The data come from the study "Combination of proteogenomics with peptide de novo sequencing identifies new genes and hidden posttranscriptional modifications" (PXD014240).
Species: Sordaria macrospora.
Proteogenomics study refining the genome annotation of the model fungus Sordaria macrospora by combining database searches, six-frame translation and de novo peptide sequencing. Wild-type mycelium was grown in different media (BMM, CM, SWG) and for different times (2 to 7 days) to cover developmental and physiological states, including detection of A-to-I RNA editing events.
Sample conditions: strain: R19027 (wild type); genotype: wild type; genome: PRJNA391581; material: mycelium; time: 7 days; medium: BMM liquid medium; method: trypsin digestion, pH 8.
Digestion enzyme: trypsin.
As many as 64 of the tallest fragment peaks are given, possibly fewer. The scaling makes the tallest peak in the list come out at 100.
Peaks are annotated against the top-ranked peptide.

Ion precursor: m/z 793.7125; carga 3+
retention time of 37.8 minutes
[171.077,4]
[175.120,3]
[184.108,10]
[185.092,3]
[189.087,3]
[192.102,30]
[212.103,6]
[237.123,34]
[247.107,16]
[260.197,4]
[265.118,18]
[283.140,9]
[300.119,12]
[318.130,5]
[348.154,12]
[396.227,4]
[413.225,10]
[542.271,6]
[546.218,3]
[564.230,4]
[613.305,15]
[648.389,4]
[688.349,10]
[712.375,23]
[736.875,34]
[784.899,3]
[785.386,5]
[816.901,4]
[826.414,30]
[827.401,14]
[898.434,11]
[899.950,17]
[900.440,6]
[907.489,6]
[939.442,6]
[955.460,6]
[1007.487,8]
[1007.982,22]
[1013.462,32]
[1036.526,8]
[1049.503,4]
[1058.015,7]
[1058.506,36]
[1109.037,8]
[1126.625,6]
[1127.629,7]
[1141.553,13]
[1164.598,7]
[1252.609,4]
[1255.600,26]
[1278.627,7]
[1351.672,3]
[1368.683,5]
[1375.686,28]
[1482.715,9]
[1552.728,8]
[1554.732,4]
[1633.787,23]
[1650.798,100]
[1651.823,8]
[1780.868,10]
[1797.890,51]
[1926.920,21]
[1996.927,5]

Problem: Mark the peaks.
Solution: y_1 175.12, y_3 413.23, y_4 542.27, y_5 613.31, y_6 712.38, y_7 827.40, y_8 898.43, y_9 1013.46, y_10 1141.55, y_11 1255.60, y_12 1368.68, y_13 1482.72, y_15 1650.80, y_16 1797.89, y_17 1926.92, y_18²⁺ 1007.49, y_19²⁺ 1058.02, b_2 265.12, b_14 1552.73, y_12-NH3 1351.67, y_15-NH3 1633.79, y_15-H2O²⁺ 816.90, y_16-NH3 1780.87, y_17-NH3²⁺ 955.46, y_18-NH3 1996.93, y_19-NH3²⁺ 1049.50, b_2-H2O 247.11, b_3-H2O 348.15, b_5-H2O 564.23, a_2 237.12, TS-H2O internal 171.08, TS internal 189.09, PAN internal 283.14, TSE-H2O internal 300.12, TSE internal 318.13, PANL internal 396.23

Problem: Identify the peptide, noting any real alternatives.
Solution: YTTSEFPANLNKDADVAEHTR
Confidence: high

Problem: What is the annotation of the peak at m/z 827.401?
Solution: Peak at m/z 827.401, assigned y_7: the last 7 residues (DVAEHTR), charge 1+.

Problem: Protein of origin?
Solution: Cupin type-2 domain-containing protein (SMACR_03348, A0A8S8ZK08), residues 56 to 76.